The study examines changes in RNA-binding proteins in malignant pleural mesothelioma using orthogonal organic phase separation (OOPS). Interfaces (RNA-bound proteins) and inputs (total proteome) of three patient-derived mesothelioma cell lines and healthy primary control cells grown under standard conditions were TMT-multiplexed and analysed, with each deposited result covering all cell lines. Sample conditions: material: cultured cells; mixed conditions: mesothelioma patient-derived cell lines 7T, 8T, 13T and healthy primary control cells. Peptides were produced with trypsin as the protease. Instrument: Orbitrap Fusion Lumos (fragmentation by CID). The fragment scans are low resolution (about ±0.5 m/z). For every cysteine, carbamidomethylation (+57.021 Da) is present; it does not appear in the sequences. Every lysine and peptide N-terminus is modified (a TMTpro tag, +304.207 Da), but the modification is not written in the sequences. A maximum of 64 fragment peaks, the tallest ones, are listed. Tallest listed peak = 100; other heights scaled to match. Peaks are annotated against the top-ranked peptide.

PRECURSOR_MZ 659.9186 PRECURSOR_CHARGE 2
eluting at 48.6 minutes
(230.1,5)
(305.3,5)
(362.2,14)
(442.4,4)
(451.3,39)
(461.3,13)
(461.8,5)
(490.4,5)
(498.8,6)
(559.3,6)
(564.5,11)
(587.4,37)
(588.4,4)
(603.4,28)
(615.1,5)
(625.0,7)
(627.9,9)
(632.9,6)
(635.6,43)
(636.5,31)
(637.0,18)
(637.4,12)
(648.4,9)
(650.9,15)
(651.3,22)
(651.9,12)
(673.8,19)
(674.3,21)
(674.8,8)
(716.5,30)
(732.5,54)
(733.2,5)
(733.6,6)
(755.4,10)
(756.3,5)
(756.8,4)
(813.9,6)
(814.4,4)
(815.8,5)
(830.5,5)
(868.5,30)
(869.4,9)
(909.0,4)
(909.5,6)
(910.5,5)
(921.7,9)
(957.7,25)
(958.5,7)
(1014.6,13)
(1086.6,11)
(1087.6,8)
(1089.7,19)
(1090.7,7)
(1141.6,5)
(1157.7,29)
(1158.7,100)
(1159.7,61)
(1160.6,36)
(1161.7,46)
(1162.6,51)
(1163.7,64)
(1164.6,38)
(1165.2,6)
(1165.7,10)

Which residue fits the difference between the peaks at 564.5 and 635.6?
The separation is 71.1, consistent with alanine (A) at residue mass 71.0.

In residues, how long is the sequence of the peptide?
7 residues long.

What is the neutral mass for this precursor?
Mass (neutral) 1317.823 Da, computed as (m/z − 1.00728) × 2.

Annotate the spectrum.
y1 451.3; y2 564.5; y3 635.6; y4 732.5; y6 957.7; b1 362.2; b3 587.4; b5 755.4; b6 868.5; a3 559.3; parent-H2O 2+ 650.9; b3 isotope 588.4; b5 isotope 756.3; b6 isotope 869.4; y6 isotope 958.5

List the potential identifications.
GPQPALK [95%]

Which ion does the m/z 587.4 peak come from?
m/z 587.4: b3, the first 3 residues (GPQ), charge 1+.

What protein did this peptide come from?
Protein phosphatase Slingshot homolog 3 (SSH3, Q8TE77), residues 592 to 598.

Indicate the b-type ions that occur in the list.
b1, b3, b5 and b6.

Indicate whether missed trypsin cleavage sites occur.
The peptide contains none.